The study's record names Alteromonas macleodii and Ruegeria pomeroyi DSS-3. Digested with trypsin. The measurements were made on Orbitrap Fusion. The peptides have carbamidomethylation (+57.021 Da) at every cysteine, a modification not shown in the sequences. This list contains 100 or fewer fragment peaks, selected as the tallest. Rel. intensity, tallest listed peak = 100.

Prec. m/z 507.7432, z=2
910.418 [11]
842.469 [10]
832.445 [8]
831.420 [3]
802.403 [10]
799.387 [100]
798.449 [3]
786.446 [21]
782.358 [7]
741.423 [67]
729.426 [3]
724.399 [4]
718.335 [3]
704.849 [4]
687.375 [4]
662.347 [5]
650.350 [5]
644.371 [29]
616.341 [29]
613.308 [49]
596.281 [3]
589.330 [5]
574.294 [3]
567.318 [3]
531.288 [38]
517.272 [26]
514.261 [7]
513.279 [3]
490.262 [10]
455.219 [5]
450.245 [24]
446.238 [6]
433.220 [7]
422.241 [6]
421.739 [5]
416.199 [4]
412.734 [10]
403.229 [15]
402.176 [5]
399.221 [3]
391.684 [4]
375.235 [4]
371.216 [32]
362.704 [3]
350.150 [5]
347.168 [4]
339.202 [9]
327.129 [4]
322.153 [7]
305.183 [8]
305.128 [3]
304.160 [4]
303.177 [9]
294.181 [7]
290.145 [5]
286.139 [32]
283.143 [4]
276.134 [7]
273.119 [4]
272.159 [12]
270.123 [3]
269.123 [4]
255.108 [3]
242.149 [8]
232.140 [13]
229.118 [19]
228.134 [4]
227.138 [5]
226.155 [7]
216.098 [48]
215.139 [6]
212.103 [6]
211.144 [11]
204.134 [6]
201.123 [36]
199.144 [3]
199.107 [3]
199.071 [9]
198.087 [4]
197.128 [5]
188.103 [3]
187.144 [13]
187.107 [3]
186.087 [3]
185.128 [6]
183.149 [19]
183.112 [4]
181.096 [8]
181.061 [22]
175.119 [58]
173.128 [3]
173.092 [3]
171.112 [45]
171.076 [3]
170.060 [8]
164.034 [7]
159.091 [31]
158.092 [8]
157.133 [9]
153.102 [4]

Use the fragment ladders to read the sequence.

Given a precursor m/z of 507.7432 and a charge of 2+, the neutral mass equals 1013.472 Da.

y ions: C-terminus first, starting mass water plus a proton (19.018):
y1 175.119: +156.101 = R
y2 303.177: +128.058 = Q
y3 450.245: +147.068 = F
y4 613.308: +163.063 = Y
y5 799.387: +186.079 = W
Interval from the last y ion to the full peptide (MH+): 215.09 = perhaps N + T, or Q + S (order unknown)

Start at 1.007 (a proton) and follow the b series from the N-terminus:
b2 216.098: +215.091 = perhaps N + T, or Q + S (order unknown)
b3 402.176: +186.078 = W

From these steps alone: [215.091 Da]WYFQR.

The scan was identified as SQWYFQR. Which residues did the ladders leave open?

Gap 215.091 -> SQ (215.091)
Peptide mass: 1013.472 Da (calculated).

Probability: 99%
Peaks accounted for: 158.09 [y1-NH3+], 159.09 [Imm-W], 175.12 [y1+], 188.10 [a2+], 198.09 [b2-H2O+], 199.07 [b2-NH3+], 216.10 [b2+], 303.18 [y2+], 391.68 [y5-NH3++], 402.18 [b3+], 433.22 [y3-NH3+], 450.25 [y3+], 596.28 [y4-NH3+], 613.31 [y4+], 782.36 [y5-NH3+], 799.39 [y5+], 910.42 [y6-NH3+]
Probable co-eluting peptide: GLTPLQLDR (2+, m/z 506.79): 171.11 [b2+], 272.16 [b3+], 290.15 [y2+], 403.23 [y3+], 531.29 [y4+], 644.37 [y5+], 741.42 [y6+], 842.47 [y7+]